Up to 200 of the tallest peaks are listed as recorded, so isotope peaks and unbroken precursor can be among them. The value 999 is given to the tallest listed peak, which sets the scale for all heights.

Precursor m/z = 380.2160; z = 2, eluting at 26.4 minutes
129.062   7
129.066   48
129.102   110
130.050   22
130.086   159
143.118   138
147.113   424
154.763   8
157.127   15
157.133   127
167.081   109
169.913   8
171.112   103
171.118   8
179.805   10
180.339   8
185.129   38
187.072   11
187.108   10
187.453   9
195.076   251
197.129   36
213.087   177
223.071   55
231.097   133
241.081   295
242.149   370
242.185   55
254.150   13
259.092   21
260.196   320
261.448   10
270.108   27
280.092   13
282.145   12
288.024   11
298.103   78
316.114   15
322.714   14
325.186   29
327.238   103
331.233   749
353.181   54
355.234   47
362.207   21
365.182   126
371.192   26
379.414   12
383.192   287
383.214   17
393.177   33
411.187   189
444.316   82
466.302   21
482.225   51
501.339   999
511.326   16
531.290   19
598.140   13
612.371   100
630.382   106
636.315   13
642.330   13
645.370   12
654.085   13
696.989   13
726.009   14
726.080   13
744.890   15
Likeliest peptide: EEGLAIK
Confidence: 99%
Precursor error: +0.0 ppm
Share of listed intensity explained: 73%
Backbone bonds with an ion: 6 of 6
Assigned peaks: y1 (147.113), y2 (260.196), y3 (331.233), y4 (444.316), y5 (501.339), y6 (630.382), b2 (259.092), b3 (316.114), y1-H2O (129.102), y1-NH3 (130.086), y2-H2O (242.185), y6-H2O (612.371), b2-H2O (241.081), b3-H2O (298.103), b4-H2O (411.187), b5-H2O (482.225), a2 (231.097), int(GL-CO) (143.118), int(LA-CO) (157.133), int(GL) (171.112), int(LA) (185.129), int(EG) (187.072), int(GLA) (242.149), int(GLAI) (355.234), int(EGLA) (371.192)

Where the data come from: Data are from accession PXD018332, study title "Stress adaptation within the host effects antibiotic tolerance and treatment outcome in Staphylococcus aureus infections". Derived from Staphylococcus aureus. Digested with trypsin. Tandem mass spectra were obtained on Q Exactive.